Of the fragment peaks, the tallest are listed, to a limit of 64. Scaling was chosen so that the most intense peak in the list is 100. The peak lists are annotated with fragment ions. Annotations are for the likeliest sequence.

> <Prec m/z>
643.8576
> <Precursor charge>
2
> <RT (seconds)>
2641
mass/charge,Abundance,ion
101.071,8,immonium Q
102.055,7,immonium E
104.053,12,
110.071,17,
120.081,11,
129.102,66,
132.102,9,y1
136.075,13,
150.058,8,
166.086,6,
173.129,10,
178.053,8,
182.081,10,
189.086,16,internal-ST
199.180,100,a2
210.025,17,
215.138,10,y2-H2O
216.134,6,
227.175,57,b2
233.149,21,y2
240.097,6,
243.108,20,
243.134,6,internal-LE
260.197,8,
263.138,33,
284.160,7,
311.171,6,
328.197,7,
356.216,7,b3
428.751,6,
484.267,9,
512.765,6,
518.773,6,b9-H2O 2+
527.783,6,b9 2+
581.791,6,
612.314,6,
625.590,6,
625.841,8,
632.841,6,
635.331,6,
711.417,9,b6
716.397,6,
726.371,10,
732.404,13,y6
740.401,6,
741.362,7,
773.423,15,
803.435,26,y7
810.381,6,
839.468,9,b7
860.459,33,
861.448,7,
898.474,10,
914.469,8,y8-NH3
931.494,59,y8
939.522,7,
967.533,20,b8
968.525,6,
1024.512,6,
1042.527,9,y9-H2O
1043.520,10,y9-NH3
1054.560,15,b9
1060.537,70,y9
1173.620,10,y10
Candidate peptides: {"LLEQARQQSTL": "99%"}
Mods: none; Elemental formula: C54H95N17O19; Calculated monoisotopic mass: 1285.6990 Da; Precursor error: +1.3 ppm; Matched intensity: 53%; Protein match: Histone deacetylase 5 (HDAC5, Q9UQL6); Neutral mass: 1285.701 Da; Order taken from the database: none

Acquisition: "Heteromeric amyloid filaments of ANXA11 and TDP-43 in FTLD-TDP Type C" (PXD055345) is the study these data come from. Species: Homo sapiens. Recorded for this sample: material: prefrontal cortex, sarkosyl-insoluble filament extract; clinical group: FTLD-TDP type C; extract: sarkosyl-insoluble, chymotrypsin digest; fraction: 3. Protease used: chymotrypsin. These are HCD spectra acquired on Q Exactive Plus.